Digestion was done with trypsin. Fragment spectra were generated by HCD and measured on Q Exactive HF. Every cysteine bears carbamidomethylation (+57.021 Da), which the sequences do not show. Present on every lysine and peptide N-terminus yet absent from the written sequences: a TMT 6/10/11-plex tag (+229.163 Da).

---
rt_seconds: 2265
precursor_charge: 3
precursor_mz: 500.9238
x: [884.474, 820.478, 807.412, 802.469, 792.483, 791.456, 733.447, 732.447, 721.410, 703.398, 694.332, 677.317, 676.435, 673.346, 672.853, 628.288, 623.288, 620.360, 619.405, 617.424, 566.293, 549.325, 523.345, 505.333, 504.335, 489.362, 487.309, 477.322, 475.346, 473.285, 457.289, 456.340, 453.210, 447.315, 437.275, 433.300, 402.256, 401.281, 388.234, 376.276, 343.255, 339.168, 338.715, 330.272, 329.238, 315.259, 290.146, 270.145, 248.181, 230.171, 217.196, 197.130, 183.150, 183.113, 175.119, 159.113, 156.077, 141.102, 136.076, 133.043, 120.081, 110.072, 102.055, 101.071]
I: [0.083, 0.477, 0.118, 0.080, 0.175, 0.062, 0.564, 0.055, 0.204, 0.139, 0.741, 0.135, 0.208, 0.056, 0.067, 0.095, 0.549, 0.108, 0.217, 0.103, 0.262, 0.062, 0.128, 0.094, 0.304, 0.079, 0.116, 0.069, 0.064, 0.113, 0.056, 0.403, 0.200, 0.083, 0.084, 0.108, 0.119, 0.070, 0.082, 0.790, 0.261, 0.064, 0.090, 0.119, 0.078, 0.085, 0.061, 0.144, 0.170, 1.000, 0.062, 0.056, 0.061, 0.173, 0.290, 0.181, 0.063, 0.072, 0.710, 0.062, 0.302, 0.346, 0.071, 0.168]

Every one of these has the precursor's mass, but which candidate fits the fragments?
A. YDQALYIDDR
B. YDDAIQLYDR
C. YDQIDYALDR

YDDAIQLYDR, option B. The b and y ions that match come to 2 for A, 7 for B and 2 for C.

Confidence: 99%
Fragment ions: 230.17 -> whole tag, 694.33 -> b4, 136.08 -> immonium Y, 623.29 -> b3, 175.12 -> y1, 566.29 -> y4, 453.21 -> y3, 101.07 -> immonium Q, 807.41 -> b5, 339.17 -> y5-NH3^2+, 290.15 -> y2